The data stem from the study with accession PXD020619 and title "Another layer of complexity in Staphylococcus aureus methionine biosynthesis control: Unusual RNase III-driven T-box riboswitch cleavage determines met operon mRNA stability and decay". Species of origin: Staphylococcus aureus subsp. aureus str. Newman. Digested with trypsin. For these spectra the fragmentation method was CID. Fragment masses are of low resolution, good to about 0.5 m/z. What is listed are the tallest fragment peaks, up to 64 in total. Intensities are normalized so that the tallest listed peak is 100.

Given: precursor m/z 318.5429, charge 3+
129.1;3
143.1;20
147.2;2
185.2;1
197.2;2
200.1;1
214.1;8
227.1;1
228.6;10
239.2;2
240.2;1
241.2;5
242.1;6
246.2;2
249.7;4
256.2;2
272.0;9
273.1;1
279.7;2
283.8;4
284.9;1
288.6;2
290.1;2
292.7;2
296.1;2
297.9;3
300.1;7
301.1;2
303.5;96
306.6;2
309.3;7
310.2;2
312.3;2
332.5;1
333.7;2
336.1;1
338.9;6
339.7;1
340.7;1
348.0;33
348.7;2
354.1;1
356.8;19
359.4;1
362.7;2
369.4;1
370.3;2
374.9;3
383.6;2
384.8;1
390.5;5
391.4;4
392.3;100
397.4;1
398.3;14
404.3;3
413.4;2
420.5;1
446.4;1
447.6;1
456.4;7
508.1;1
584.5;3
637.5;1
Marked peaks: y4 (456.4), y4^2+ (228.6), y5 (584.5), y5^2+ (292.7), y6^2+ (356.8), y7^2+ (392.3), b2 (242.1), b4^2+ (249.7), b7^2+ (404.3), y1-18 (129.1), a1 (143.1), a2 (214.1)
Leading candidate: [Carbamidomethyl]-IAQKPIVK (70%)